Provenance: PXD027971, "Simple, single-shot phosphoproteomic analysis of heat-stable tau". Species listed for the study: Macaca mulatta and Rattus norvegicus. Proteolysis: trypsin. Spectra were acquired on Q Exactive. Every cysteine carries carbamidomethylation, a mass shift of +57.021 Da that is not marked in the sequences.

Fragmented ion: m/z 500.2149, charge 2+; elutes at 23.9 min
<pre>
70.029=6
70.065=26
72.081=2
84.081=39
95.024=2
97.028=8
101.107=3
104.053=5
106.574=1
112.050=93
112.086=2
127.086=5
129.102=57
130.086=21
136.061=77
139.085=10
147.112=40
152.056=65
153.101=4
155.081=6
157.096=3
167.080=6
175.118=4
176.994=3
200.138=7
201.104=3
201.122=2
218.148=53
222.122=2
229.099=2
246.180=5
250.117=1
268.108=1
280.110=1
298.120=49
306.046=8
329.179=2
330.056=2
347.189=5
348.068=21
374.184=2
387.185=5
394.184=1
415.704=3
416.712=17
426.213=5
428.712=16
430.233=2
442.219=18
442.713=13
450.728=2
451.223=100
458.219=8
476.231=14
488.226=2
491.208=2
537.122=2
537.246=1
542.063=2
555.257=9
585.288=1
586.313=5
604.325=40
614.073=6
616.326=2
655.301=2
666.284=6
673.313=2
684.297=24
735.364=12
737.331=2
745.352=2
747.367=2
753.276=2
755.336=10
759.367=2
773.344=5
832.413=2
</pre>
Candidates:
- S[Phospho]PMKEEAK 99%
PTMs: phosphorylation on S1 | Molecular formula: C38H67N10O17PS | Calculated monoisotopic mass: 998.4144 Da | Intensity explained: 57% | Bonds covered: 7 of 7 | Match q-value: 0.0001
Annotated peaks: precursor-H3PO4++ = 451.223; y1-H2O = 129.102; y2 = 218.148; b3-H3PO4 = 298.120; y1 = 147.112; y5 = 604.325; imm(K-NH3) = 84.081; imm(P) = 70.065; b6-H3PO4 = 684.297; y1-NH3 = 130.086; y7++ = 416.712; y4 = 476.231; y6 = 735.364; b7-H3PO4 = 755.336; b5-H3PO4 = 555.257; y4-H2O = 458.219; y2-H2O = 200.138; b2-H3PO4 = 167.080; b4-H3PO4 = 426.213; imm(M) = 104.053; y3 = 347.189; KEE internal = 387.185; y5-H2O = 586.313; PM-CO internal = 201.104; imm(K) = 101.107; y3-H2O = 329.179; precursor-H2O++ = 491.208; y2-NH3 = 201.122; y7 = 832.413; PM internal = 229.099